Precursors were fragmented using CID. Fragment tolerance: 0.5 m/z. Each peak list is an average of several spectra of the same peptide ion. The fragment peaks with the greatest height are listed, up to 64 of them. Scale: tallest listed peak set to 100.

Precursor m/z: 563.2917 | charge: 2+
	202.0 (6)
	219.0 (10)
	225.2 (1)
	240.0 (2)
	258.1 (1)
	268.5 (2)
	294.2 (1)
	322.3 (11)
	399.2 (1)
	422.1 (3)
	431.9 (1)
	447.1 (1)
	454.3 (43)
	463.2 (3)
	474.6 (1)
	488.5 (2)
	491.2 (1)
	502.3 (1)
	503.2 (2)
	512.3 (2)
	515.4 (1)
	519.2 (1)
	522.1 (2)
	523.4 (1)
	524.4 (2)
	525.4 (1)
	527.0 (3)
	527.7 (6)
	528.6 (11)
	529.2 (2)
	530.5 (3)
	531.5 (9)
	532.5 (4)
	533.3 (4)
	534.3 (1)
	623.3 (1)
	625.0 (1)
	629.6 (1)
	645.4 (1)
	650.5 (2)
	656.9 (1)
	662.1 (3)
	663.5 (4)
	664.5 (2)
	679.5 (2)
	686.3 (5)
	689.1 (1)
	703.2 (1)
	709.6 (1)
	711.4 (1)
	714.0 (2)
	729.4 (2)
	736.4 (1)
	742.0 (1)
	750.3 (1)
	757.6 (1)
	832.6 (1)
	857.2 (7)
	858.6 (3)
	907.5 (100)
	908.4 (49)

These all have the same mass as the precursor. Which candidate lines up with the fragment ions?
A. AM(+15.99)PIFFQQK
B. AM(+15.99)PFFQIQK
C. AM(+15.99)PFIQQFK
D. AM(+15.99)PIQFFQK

Selected: C, AM(+15.99)PFIQQFK. b and y ions matched to peaks: 4 for A, 6 for B, 9 for C and 5 for D.

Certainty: 0.99
Ion assignments: b(2) (219.0), y(3) (422.1), y(7)^2 (454.3), b(4) (463.2), y(8)^2 (527.7), y(5) (663.5), y(5) isotope (664.5), b(6)-H2O (686.3), y(7) (907.5), y(7) isotope (908.4)